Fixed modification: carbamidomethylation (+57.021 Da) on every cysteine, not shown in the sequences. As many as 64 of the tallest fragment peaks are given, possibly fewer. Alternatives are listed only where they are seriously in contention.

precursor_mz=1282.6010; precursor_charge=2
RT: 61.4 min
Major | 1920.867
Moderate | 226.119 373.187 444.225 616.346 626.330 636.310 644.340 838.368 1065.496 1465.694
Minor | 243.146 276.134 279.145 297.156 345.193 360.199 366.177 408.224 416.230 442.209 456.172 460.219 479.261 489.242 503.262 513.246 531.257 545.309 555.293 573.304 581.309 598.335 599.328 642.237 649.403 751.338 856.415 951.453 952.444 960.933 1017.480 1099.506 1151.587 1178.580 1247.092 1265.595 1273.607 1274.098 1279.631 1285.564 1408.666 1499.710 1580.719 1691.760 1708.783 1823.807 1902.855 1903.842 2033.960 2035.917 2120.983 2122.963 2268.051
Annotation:
360.199 → y3
489.242 → y4
636.310 → y5
751.338 → y6
838.368 → y7
951.453 → y8
1065.496 → y9
1178.580 → y10
1279.631 → y11
1408.666 → y12
1465.694 → y13
1580.719 → y14
1708.783 → y15
1823.807 → y16
1920.867 → y17
960.933 → y17(2+)
2033.960 → y18
1017.480 → y18(2+)
2120.983 → y19
2268.051 → y20
1247.092 → y22(2+)
297.156 → b3
444.225 → b4
531.257 → b5
644.340 → b6
856.415 → b8
1099.506 → b10
1285.564 → b12
1499.710 → b14
1691.760 → y15-17
1902.855 → y17-18
1903.842 → y17-17
279.145 → b3-18
513.246 → b5-18
626.330 → b6-18
416.230 → a4
503.262 → a5
616.346 → a6
1274.098 → precursor-17(2+)
226.119 → int. PQ
276.134 → int. QF
373.187 → int. PQF
456.172 → int. PDQD
460.219 → int. PQFS
573.304 → int. PQFSL
642.237 → int. PDQDGE
952.444 → y8 isotope
Match: APQFSLPDQDGETINLSDFEGQR [0.99]
PTMs: none
Elemental formula: C110H166N30O41
Precursor mass error: +1.9 ppm
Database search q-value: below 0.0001
Protein match: thioredoxin-dependent peroxiredoxin (GPY51_01100, A0A6L9JEX2)
Taxon: Photorhabdus laumondii
Neutral mass: 2563.187 Da
Order not shown by the fragments: P2-Q3, G21-R23

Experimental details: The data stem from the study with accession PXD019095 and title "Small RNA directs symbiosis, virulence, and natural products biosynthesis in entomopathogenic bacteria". Sampled organism(s): Photorhabdus laumondii. Digest: trypsin. Run on Q Exactive.